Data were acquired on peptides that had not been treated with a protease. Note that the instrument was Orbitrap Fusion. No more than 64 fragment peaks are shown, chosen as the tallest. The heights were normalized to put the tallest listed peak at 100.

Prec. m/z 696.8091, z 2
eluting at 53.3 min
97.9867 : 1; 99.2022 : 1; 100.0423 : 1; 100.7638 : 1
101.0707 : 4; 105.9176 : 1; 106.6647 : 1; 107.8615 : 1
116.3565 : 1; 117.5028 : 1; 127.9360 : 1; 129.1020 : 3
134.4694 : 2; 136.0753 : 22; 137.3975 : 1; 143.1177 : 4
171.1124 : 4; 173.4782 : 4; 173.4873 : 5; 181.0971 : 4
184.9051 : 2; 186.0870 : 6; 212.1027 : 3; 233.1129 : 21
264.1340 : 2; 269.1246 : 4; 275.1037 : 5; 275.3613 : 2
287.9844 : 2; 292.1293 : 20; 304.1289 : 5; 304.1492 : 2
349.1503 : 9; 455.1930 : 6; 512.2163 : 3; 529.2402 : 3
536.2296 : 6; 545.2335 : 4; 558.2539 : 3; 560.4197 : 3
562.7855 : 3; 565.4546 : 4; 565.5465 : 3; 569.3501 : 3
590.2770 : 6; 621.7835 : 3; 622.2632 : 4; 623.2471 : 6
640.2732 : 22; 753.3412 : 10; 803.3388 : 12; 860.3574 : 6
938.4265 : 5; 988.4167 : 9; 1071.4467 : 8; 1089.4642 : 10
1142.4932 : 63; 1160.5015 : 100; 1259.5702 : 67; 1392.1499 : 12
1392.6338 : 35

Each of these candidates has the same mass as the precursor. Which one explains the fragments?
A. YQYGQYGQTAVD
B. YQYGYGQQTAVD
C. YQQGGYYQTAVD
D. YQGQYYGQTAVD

A
b and y ions matched to peaks: 15 for A, 11 for B, 8 for C and 13 for D.

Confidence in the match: secure
Peaks accounted for:
- 101.0707: imm. Q
- 136.0753: imm. Y
- 143.1177: internal AV-CO
- 171.1124: internal AV
- 186.0870: internal GQ
- 233.1129: y2
- 264.1340: a2
- 275.1037: b2-NH3
- 292.1293: b2
- 304.1492: y3
- 349.1503: internal QYG
- 455.1930: b3
- 512.2163: b4
- 590.2770: y6
- 622.2632: b5-H2O
- 623.2471: b5-NH3
- 640.2732: b5
- 753.3412: y7
- 803.3388: b6
- 860.3574: b7
- 938.4265: y9
- 988.4167: b8
- 1071.4467: b9-H2O
- 1089.4642: b9
- 1142.4932: b10-H2O
- 1160.5015: b10
- 1259.5702: b11